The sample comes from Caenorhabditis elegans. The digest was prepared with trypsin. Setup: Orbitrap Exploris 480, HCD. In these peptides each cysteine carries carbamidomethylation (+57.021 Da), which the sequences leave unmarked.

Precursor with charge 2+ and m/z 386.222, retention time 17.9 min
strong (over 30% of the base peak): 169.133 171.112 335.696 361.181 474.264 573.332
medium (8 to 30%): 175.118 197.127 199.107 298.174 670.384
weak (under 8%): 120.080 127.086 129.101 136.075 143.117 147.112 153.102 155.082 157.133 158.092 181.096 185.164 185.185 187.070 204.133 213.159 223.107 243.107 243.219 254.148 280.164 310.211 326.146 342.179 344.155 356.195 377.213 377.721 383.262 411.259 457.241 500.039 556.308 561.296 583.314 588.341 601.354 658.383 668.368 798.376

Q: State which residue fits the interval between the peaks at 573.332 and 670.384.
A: gap=97.052; residue=proline (P); residue mass=97.053

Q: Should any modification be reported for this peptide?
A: No reportable modification.

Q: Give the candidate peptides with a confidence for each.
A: {"TPVLGER": 0.99}

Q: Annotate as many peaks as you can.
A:
474.264,y4
573.332,y5
335.696,y6^2+
361.181,y3
171.112,a2
169.133,internal PV-CO
197.127,internal PV
670.384,y6
199.107,b2
175.118,y1
298.174,b3
185.164,internal VL-CO
377.213,precursor-H2O^2+
280.164,b3-H2O
310.211,internal PVL
457.241,y4-NH3
344.155,y3-NH3
181.096,b2-H2O
213.159,internal VL
158.092,y1-NH3
556.308,y5-NH3
187.070,internal GE
411.259,b4
383.262,a4